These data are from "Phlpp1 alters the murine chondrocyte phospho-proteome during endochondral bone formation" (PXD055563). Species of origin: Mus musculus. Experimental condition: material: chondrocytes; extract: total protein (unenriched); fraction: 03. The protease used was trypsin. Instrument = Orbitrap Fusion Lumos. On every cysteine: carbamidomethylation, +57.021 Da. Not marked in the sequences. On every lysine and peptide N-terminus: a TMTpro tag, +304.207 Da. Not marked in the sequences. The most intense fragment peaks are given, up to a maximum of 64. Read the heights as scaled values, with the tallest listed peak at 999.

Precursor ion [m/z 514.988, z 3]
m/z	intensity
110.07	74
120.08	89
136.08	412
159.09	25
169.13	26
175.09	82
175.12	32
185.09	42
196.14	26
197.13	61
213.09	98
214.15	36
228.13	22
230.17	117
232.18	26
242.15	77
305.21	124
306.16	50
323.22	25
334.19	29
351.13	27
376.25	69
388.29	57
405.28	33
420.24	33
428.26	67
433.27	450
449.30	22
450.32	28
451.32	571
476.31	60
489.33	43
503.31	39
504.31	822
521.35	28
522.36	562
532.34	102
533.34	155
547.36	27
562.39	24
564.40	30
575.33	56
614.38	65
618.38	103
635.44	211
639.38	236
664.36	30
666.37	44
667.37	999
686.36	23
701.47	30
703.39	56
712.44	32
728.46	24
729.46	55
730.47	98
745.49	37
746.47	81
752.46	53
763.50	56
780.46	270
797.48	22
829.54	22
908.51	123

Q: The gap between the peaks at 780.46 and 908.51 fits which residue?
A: Difference 128.05, in line with glutamine (Q) (residue mass 128.06).

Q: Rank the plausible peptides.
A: QAYIQLAK - near certain

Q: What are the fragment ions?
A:
| m/z | ion |
|---|---|
| 451.32 | y1 +K |
| 522.36 | y2 +A |
| 635.44 | y3 +L |
| 763.50 | y4 +Q |
| 433.27 | b1 +Q |
| 504.31 | b2 +A |
| 667.37 | b3 +Y |
| 780.46 | b4 +I |
| 908.51 | b5 +Q |
| 745.49 | y4-H2O |
| 746.47 | y4-NH3 |
| 405.28 | a1 |
| 476.31 | a2 |
| 639.38 | a3 |
| 752.46 | a4 |
| 214.15 | internal IQ-CO |
| 242.15 | internal IQ |
| 136.08 | imm Y |
| 305.21 | whole tag |

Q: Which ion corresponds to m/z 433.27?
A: Peak at m/z 433.27, assigned b1: the first residue (Q), charge 1+.

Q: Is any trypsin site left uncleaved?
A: Missed cleavages: none.

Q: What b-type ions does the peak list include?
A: b1, b2, b3, b4 and b5.

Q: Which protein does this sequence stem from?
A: Transcription factor A, mitochondrial (Tfam, P40630), residues 197 to 204.